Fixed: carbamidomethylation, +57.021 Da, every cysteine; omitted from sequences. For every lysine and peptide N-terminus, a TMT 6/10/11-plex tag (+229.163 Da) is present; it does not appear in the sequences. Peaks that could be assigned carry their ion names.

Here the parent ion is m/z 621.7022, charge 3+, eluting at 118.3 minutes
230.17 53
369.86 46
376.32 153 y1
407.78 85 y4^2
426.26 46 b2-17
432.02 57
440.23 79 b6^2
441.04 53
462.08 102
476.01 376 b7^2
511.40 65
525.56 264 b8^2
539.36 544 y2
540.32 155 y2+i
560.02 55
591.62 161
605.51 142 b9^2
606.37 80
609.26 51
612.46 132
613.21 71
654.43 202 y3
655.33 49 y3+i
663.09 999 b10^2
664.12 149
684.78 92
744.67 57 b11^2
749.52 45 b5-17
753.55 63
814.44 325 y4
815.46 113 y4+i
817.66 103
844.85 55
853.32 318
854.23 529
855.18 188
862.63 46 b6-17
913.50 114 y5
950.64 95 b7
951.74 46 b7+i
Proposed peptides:
1. GRLPLLAVCDYK, probability 99%
Mods: only the fixed ones; Elemental formula: C79[13C]8H145N19[15N]2O21S; Mass error: -0.3 ppm; Share of listed intensity explained: 62%; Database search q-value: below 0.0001; From protein: Plectin (PLEC, Q15149); Measured neutral mass: 1862.085 Da

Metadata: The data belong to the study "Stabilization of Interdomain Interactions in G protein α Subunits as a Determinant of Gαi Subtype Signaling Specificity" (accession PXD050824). Organism(s): Homo sapiens. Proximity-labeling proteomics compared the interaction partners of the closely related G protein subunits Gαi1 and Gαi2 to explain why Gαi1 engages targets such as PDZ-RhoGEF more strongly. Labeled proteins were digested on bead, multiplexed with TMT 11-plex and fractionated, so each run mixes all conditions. On-bead tryptic digestion of proximity-labeled proteins, TMT 11-plex labeling, high-pH reversed-phase fractionation into eight fractions; nanoLC C18 50 cm, Orbitrap Fusion with multinotch SPS-MS3 quantitation. Proteolytic enzyme: trypsin. Acquired on Orbitrap Fusion with CID. MS2 resolution: low (0.5 m/z tolerance).